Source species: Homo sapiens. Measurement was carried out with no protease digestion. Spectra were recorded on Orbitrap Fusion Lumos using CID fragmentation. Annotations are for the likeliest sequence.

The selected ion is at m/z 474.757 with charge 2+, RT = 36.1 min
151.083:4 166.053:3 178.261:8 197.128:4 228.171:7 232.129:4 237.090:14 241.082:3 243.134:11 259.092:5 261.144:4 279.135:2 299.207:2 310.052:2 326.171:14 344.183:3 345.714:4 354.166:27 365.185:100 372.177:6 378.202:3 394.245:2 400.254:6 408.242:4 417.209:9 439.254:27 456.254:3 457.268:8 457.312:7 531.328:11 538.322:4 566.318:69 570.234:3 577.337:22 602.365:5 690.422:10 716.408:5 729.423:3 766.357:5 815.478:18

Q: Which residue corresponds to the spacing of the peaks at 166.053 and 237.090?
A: That is a gap of 71.037, so it matches alanine (A) (residue mass 71.037).

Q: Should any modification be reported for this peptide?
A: Yes. To be listed: oxidation on M8.

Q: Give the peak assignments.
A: y1 +M[Oxidation] = 166.053, y2 +A = 237.090, y3 +K = 365.185, y5 +IV = 577.337, y6 +I = 690.422, y6^2+ = 345.714, b2 +EE = 259.092, b3 +I = 372.177, y4-CH4SO = 400.254, b2-H2O = 241.082, b3-H2O = 354.166, b5-H2O = 566.318, a3 = 344.183, internal VK = 228.171, internal EI = 243.134, internal VKA = 299.207

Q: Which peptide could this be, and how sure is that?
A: EEIIVKAM[Oxidation] [secure]

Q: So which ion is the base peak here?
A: m/z 365.185 is identified as y3, representing the last 3 residues (KAM), charge 1+.